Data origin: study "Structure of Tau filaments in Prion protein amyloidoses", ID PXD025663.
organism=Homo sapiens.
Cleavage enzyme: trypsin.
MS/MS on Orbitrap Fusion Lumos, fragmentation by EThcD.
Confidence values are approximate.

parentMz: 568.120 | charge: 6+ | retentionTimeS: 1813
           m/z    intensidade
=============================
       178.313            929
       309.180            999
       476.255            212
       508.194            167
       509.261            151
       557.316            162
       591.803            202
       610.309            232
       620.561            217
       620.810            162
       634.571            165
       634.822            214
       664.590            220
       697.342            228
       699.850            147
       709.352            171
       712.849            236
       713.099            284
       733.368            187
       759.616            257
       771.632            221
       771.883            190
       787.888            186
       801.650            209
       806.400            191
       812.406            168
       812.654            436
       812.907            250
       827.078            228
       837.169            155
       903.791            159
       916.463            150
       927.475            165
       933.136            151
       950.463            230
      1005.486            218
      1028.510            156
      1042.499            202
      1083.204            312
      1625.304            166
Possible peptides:
- APHWTSAPLTEASAHSHPPEIKDQGGAGEGLVR - strong, 90%
PTMs: none | Elemental formula: C148H227N45O48 | Calculated mass: 3402.6705 Da | Backbone bonds with an ion: 8 of 32 | From protein: Microtubule-associated protein 2 (MAP2, P11137) | Residues: 11-43 | Residues whose order the peaks leave open: A1-W4, A7-A12, S13-H15, S16-K22, Q24-G28, E29-R33
Explained peaks:
z5: 557.316
z10: 927.475
z11: 1042.499
z21^3: 709.352
c4: 509.261
c5: 610.309
c6: 697.342
c15^2: 787.888